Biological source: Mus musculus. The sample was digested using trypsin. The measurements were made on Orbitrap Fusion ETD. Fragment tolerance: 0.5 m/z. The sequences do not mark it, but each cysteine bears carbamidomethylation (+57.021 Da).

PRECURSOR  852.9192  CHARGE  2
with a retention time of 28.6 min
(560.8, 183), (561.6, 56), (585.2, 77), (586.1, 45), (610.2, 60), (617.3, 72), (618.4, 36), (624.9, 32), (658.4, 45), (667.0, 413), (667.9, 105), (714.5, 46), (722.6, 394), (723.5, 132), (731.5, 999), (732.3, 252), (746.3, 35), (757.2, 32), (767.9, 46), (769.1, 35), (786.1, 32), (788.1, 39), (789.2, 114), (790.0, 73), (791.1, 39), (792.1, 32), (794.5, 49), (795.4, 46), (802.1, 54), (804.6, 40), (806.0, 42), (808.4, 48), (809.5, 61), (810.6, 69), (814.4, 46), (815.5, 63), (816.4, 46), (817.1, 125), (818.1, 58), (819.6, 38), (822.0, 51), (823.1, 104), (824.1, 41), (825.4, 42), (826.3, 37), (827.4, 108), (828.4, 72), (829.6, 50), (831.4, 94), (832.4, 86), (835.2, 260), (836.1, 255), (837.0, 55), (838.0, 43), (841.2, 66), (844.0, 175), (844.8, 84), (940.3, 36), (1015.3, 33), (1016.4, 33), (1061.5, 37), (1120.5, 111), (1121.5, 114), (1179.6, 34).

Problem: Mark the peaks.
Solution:
* 617.3 = y6
* 746.3 = y7
* 1120.5 = y10
* 560.8 = y10++
* 667.0 = y12++
* 731.5 = y13++
* 789.2 = y14++
* 585.2 = b5
* 722.6 = y13-H2O++
* 844.0 = prec-H2O++

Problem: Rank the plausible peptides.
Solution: KDEPDAFRELGTGNR [99%]